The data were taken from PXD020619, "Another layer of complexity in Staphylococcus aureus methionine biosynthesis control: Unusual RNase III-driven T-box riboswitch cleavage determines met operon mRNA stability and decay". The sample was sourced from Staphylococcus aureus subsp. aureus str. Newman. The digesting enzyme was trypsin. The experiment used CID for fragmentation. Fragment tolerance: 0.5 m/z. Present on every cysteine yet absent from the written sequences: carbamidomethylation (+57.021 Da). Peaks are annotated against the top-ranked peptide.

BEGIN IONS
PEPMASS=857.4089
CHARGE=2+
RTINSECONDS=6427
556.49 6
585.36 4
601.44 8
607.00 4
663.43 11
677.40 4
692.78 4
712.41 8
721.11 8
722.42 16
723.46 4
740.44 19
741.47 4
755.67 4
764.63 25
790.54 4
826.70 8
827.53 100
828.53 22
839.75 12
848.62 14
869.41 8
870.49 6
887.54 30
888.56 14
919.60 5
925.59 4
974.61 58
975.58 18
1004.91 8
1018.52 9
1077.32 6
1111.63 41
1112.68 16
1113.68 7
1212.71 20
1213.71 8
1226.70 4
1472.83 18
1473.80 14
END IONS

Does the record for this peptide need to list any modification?
Yes (a heavy SILAC label on R15).

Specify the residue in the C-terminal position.
Arginine, written R.

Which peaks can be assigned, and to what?
y5 601.44 | y7 827.53 | y8 974.61 | y9 1111.63 | y9^2 556.49 | y10 1212.71 | y10^2 607.00 | y11^2 663.43 | y12^2 721.11 | y13^2 764.63 | b7 740.44 | b8 887.54 | b10 1113.68 | b11 1226.70 | b13 1472.83 | y13-18^2 755.67 | b6-18 585.36 | b7-18 722.42 | b8-18 869.41 | prec-18^2 848.62 | b7 13C 741.47 | y7 13C 828.53 | b8 13C 888.56 | y8 13C 975.58 | y9 13C 1112.68 | y10 13C 1213.71 | b13 13C 1473.80

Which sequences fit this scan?
#1 SVSDLTHFPEIMDGR(+10.01) (99%)